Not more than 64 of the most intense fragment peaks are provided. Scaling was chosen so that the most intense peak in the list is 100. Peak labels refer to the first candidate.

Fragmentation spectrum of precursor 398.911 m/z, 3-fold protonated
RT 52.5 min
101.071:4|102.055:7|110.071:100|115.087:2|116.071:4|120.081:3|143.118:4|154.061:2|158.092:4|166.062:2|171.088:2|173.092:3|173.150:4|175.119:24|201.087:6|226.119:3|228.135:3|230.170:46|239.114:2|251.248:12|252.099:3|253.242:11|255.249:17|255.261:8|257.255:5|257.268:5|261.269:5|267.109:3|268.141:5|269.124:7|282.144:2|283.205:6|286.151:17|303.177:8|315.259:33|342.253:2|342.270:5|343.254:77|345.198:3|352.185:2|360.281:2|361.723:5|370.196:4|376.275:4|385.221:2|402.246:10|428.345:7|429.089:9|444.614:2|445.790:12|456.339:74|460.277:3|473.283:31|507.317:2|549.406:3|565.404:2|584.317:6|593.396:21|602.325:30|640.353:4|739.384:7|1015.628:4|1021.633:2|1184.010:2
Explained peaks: y1 +R 175.12 | y2 +Q 303.18 | y3 +V 402.25 | y4 +A 473.28 | y5 +E 602.33 | y6 +H 739.38 | y6 2+ 370.20 | b1 +[TMT6plex]-I 343.25 | b2 +I 456.34 | b3 +H 593.40 | b4 2+ +E 361.72 | y1-NH3 158.09 | y2-NH3 286.15 | y3-NH3 385.22 | y5-H2O 584.32 | a1 315.26 | a2 428.35 | a3 565.40 | EA-CO internal 173.09 | EA internal 201.09 | VQ internal 228.14 | HE-CO internal 239.11 | HE internal 267.11 | imm(Q) 101.07 | imm(E) 102.06 | imm(H) 110.07 | whole tag 230.17
Best candidate: [TMT6plex]-IIHEAVQR (firm, 99%)
Modifications: a TMT 6/10/11-plex tag on the N-terminus
Chemical formula: C50[13C]4H92N15[15N]O14
Theoretical neutral mass: 1193.7083 Da
Intensity explained: 76%
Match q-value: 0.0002
Protein match: ER membrane protein complex subunit 1 (A0A3Q2C949)
Location: 745-752
Organism: Cyprinodon variegatus
Precursor neutral mass: 1193.711 Da

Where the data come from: The biological material was derived from Cyprinodon variegatus. Sample conditions: run type: fraction series; material: liver; sex: male; TMT mix: 5 ethinyl estradiol 100 ng/L pools and 5 solvent control (DMSO) pools; time: 7 days exposure. The digesting enzyme was trypsin. MS instrument: LTQ Orbitrap Elite.